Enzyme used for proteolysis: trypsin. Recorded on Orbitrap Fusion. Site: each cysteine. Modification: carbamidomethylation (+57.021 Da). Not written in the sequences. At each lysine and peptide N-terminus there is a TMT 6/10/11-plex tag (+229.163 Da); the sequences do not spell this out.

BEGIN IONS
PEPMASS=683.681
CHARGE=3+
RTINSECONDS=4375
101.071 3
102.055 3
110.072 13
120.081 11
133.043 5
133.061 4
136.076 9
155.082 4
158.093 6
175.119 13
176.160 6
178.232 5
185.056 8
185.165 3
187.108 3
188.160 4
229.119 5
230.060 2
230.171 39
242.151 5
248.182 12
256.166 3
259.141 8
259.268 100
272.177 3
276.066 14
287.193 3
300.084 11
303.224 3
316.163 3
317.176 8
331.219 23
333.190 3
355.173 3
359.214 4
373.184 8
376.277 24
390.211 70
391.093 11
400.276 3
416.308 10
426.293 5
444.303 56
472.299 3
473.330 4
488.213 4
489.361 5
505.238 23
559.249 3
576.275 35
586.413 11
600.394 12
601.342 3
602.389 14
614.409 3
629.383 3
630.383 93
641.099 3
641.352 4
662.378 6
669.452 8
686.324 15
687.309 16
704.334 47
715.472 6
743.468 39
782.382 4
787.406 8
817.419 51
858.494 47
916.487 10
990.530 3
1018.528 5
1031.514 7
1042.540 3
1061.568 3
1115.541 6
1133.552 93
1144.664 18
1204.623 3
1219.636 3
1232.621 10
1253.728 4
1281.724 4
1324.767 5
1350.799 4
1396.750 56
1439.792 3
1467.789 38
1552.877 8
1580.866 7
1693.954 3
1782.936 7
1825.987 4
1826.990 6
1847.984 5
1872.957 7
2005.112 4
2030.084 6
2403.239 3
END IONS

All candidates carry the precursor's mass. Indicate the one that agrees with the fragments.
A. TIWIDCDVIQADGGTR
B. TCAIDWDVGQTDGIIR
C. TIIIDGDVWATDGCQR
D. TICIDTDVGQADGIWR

Chosen: A (TIWIDCDVIQADGGTR). Matching b and y ions: 17 for A, 2 for B, 3 for C and 4 for D.

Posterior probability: 99%
Annotated peaks: y1 = 175.119 | y3 = 333.190 | y4 = 390.211 | y5 = 505.238 | y6 = 576.275 | y7 = 704.334 | y8 = 817.419 | y9 = 916.487 | y10 = 1031.514 | b1 = 331.219 | b2 = 444.303 | b3 = 630.383 | b4 = 743.468 | b5 = 858.494 | b6 = 1018.528 | b7 = 1133.552 | b8 = 1232.621 | y1-NH3 = 158.093 | y2-NH3 = 259.141 | y3-NH3 = 316.163 | y4-NH3 = 373.184 | y5-NH3 = 488.213 | y6-NH3 = 559.249 | y7-H2O = 686.324 | y7-NH3 = 687.309 | b2-H2O = 426.293 | b7-H2O = 1115.541 | a1 = 303.224 | a2 = 416.308 | a3 = 602.389 | a4 = 715.472 | a6 = 990.530 | a8 = 1204.623 | internal-ID = 229.119 | internal-IQ = 242.151 | internal-DC = 276.066 | internal-DCD = 391.093 | immonium Q = 101.071 | immonium C(cam) = 133.043 | cleaved tag = 230.171